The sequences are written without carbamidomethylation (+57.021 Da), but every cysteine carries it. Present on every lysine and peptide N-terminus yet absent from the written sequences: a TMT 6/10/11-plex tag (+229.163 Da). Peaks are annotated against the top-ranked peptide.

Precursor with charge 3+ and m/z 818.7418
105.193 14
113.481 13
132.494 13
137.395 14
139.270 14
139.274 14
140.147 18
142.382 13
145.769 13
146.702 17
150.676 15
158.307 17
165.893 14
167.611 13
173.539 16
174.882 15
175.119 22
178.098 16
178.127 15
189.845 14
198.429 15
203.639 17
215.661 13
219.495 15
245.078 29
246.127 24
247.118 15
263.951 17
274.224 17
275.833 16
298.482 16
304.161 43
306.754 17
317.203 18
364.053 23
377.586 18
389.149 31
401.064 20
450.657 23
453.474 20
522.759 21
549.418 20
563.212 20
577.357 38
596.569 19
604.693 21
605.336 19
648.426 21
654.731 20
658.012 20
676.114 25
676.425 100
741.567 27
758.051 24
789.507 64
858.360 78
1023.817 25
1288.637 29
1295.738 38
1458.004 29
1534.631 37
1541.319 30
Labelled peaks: {"y1+ +R": 175.119, "y2+ +E": 304.161, "b1+ +S": 317.203, "b3+ +IF": 577.357, "b4+ +V": 676.425, "b5+ +L": 789.507, "y8-CH4SO+": 858.360, "a4+": 648.426}
Match: SIFVLCLDELLPGDM[+15.9949]SDER
How sure: 55%
Next best: SIFVLCLDEILPGDM[+15.9949]SDER, 30%
Leucine and isoleucine cannot be told apart here.

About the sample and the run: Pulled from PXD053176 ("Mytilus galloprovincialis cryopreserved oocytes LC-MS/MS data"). Origin (species): Mytilus galloprovincialis. Sample details: material: oocytes; multiplexed conditions: seawater control, DMSO 1.5 M, ethylene glycol 1.5 M, each cryoprotectant with flash freezing or monitored slow freezing; fraction: 5. Cleavage enzyme: trypsin. The mass spectrometer was LTQ Orbitrap Elite.